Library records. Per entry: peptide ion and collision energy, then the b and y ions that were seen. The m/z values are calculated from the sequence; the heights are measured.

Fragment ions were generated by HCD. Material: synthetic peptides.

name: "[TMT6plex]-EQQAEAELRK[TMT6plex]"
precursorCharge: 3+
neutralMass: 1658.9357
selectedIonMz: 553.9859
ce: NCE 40
masses: [323.2341, 359.2128, 376.2757, 423.2740, 487.2714, 523.3138, 587.3431, 615.3300, 651.3724, 686.3671, 815.4097, 886.4468, 974.5832, 1015.4894, 1045.6204, 1128.5735]
heights: [77, 23, 100, 42, 32, 9, 21, 48, 30, 28, 38, 25, 6, 34, 13, 6]
ion: ["y3 2+", "b1", "y1", "y5 2+", "b2", "y7 2+", "y8 2+", "b3", "y9 2+", "b4", "b5", "b6", "y6", "b7", "y7", "b8"]

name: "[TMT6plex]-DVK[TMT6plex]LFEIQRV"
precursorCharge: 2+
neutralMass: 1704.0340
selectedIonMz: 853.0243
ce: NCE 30
masses: [274.1874, 345.1971, 444.2656, 515.3300, 531.3416, 595.8629, 631.3951, 644.3726, 652.4049, 680.9293, 716.4342, 791.4410, 794.4848, 801.5234, 904.5251, 914.6075, 1061.6759, 1190.7185, 1261.7830, 1303.8026, 1360.8514, 1431.8612]
heights: [3, 20, 4, 21, 3, 16, 16, 3, 8, 100, 11, 7, 32, 9, 6, 5, 3, 11, 5, 3, 5, 4]
ion: ["y2", "b1", "b2", "y4", "b5 2+", "b6 2+", "y8 2+", "y5", "b7 2+", "y9 2+", "b8 2+", "y6", "b9 2+", "b3", "y7", "b4", "b5", "b6", "y8", "b7", "y9", "b8"]

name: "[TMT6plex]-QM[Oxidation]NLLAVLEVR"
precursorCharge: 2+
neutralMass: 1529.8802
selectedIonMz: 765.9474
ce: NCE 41
masses: [175.1190, 274.1874, 358.2288, 403.2299, 505.2642, 516.3140, 615.3824, 619.3071, 686.4196, 732.3912, 799.5036, 845.4752, 912.5877, 916.5123, 1015.5807, 1026.6306, 1128.6648]
heights: [67, 100, 42, 6, 2, 8, 7, 10, 14, 12, 13, 8, 9, 15, 7, 19, 2]
ion: ["y1", "y2", "b1", "y3", "b2", "y4", "y5", "b3", "y6", "b4", "y7", "b5", "y8", "b6", "b7", "y9", "b8"]

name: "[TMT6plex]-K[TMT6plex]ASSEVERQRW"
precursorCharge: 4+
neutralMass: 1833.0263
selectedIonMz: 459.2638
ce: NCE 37
masses: [205.0972, 294.2177, 323.1826, 329.7362, 361.1983, 373.2523, 387.7039, 416.7683, 437.2381, 449.2662, 481.2896, 489.2568, 491.9524, 501.7594, 530.8238, 543.9861, 545.2755, 588.7914, 595.3451, 624.3100, 645.3580, 673.3956, 737.4249, 774.4006, 961.5718]
heights: [3, 6, 12, 4, 3, 13, 1, 36, 19, 10, 100, 13, 12, 1, 15, 2, 2, 4, 11, 8, 2, 1, 2, 1, 1]
ion: ["y1", "b1 2+", "y4 2+", "b2 2+", "y2", "b3 2+", "y5 2+", "b4 2+", "y6 2+", "b8 3+", "b5 2+", "y3", "b9 3+", "y7 2+", "b6 2+", "b10 3+", "y8 2+", "y9 2+", "b7 2+", "y10 2+", "y4", "b8 2+", "b9 2+", "y5", "b5"]

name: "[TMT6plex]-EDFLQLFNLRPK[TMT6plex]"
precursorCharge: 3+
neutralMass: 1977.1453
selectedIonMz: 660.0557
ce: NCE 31
masses: [237.1679, 359.2128, 371.7605, 376.2757, 473.3285, 474.2397, 502.3161, 558.8582, 621.3082, 622.8875, 679.4295, 734.3922, 752.9637, 753.4193, 810.4772, 856.5566, 862.4508, 975.5349, 1003.6250, 1122.6033, 1236.6462]
heights: [7, 16, 14, 14, 80, 38, 8, 5, 23, 6, 5, 19, 100, 54, 47, 5, 41, 27, 5, 12, 5]
ion: ["y2 2+", "b1", "y4 2+", "y1", "y2", "b2", "y6 2+", "y7 2+", "b3", "y8 2+", "y9 2+", "b4", "y10 2+", "b10 2+", "y11 2+", "y5", "b5", "b6", "y6", "b7", "b8"]

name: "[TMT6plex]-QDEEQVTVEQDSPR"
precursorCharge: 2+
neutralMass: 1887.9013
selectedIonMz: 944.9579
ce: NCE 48
masses: [175.1190, 272.1717, 358.2288, 359.2037, 473.2557, 602.2892, 731.3318, 830.4003, 859.3995, 931.4479, 958.4679, 1030.5164, 1059.5156, 1158.5750, 1287.6266, 1416.6602]
heights: [83, 44, 43, 100, 81, 45, 41, 4, 36, 3, 6, 1, 2, 2, 1, 1]
ion: ["y1", "y2", "b1", "y3", "b2", "y5", "y6", "y7", "b5", "y8", "b6", "y9", "b7", "y10", "b9", "y12"]

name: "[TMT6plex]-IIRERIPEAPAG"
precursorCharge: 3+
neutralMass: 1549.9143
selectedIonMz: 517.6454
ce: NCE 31
masses: [244.1292, 306.7234, 315.1663, 371.2447, 449.2952, 505.8372, 541.2617, 618.8849, 654.4035, 738.4484, 741.4821, 810.4468, 939.4894]
heights: [54, 2, 7, 5, 9, 5, 6, 100, 87, 9, 4, 6, 4]
ion: ["y3", "b3 2+", "y4", "b4 2+", "b5 2+", "b6 2+", "y6", "b8 2+", "b9 2+", "b11 2+", "b4", "y8", "y9"]

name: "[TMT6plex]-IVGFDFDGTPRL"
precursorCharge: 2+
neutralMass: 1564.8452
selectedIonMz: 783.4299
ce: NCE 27
masses: [343.2543, 385.2558, 442.3227, 486.3035, 543.3250, 646.4125, 658.3519, 717.8826, 761.4395, 805.4203, 908.5079, 920.4472, 1023.5349, 1067.5156, 1080.5563, 1124.5371, 1181.6040, 1223.6055]
heights: [39, 7, 22, 1, 100, 4, 2, 12, 72, 39, 2, 3, 45, 2, 1, 9, 8, 14]
ion: ["b1", "y3", "b2", "y4", "y5", "b4", "y6", "b11 2+", "b5", "y7", "b6", "y8", "b7", "y9", "b8", "y10", "b9", "y11"]

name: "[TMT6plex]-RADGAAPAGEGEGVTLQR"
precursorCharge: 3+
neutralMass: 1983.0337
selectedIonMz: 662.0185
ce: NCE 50
masses: [175.1190, 193.6393, 229.1579, 286.6713, 303.1775, 315.1821, 337.2032, 350.7006, 386.2192, 386.2713, 416.2616, 434.7455, 457.3084, 470.2641, 498.7748, 517.3093, 563.2961, 572.3354, 591.8069, 616.3777, 629.3568, 673.3992, 684.8389, 700.3940, 771.4311, 802.4418, 859.4632, 868.4838, 939.5209, 988.5058, 996.5424, 1045.5272, 1116.5643, 1125.5850, 1213.6172, 1284.6543]
heights: [63, 12, 3, 100, 14, 43, 16, 29, 26, 18, 12, 18, 7, 8, 8, 22, 6, 53, 4, 5, 36, 41, 2, 47, 35, 4, 22, 1, 3, 3, 4, 12, 10, 2, 3, 1]
ion: ["y1", "b1 2+", "b2 2+", "b3 2+", "y2", "b4 2+", "y6 2+", "b5 2+", "b6 2+", "b1", "y3", "b7 2+", "b2", "b8 2+", "b9 2+", "y4", "b10 2+", "b3", "b11 2+", "y5", "b4", "y6", "b13 2+", "b5", "b6", "y7", "y8", "b7", "b8", "y9", "b9", "y10", "y11", "b10", "y12", "y13"]

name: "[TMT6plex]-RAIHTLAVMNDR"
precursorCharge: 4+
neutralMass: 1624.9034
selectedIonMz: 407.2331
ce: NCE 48
masses: [175.1190, 193.6393, 229.1579, 236.4886, 285.6999, 290.1459, 354.2293, 386.2713, 404.1888, 404.7532, 457.3084, 461.2952, 496.8138, 535.2293, 570.3925, 634.2977, 705.3348, 707.4514, 808.4991]
heights: [94, 28, 25, 7, 15, 12, 100, 20, 36, 27, 14, 13, 2, 35, 20, 7, 5, 5, 2]
ion: ["y1", "b1 2+", "b2 2+", "b4 3+", "b3 2+", "y2", "b4 2+", "b1", "y3", "b5 2+", "b2", "b6 2+", "b7 2+", "y4", "b3", "y5", "y6", "b4", "b5"]

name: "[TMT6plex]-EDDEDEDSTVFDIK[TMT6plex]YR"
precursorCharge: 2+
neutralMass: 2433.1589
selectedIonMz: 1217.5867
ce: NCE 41
masses: [175.1190, 338.1823, 359.2128, 474.2397, 589.2667, 679.3875, 695.4402, 718.3093, 808.5242, 833.3362, 923.5512, 962.3788, 1070.6196, 1077.4058, 1164.4377, 1357.7677]
heights: [28, 10, 37, 50, 86, 6, 10, 14, 100, 53, 11, 12, 10, 26, 5, 23]
ion: ["y1", "y2", "b1", "b2", "b3", "y9 2+", "y3", "b4", "y4", "b5", "y5", "b6", "y6", "b7", "b8", "y9"]

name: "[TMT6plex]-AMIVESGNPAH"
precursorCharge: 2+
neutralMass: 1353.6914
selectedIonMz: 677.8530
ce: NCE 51
masses: [156.0768, 227.1139, 301.2073, 324.1666, 432.2478, 545.3318, 644.4003, 773.4429, 860.4749, 917.4964]
heights: [100, 14, 68, 4, 93, 53, 17, 9, 3, 1]
ion: ["y1", "y2", "b1", "y3", "b2", "b3", "b4", "b5", "b6", "b7"]